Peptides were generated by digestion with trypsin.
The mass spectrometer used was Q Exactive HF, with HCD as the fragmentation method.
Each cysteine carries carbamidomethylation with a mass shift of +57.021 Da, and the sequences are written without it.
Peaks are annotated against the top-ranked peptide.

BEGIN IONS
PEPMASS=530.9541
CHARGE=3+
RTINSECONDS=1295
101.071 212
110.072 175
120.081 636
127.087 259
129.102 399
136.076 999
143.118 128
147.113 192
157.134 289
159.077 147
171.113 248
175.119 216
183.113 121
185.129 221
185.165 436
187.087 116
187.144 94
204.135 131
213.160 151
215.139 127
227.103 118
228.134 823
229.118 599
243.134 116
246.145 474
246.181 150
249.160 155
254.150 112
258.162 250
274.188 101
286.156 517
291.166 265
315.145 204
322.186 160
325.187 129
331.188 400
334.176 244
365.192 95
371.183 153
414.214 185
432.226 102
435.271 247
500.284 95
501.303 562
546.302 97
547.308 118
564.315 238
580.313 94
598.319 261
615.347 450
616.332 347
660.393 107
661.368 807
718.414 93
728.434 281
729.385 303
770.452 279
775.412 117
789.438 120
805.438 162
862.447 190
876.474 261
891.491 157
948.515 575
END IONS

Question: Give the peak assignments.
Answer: y5+ = 661.368, immonium F = 120.081, y5++ = 331.188, b6+ = 616.332, b6-H2O+ = 598.319, y3+ = 435.271, y4+ = 564.315, y1+ = 175.119, y7+ = 862.447, y2+ = 322.186, y6+ = 775.412, y4-H2O+ = 546.302

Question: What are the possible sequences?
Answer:
#1 KELGSTISNPEIFR: confident

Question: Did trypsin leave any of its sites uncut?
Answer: 1 altogether: after K1.

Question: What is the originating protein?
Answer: Cysteine--tRNA ligase (YNL247W, P53852), residues 222 to 235.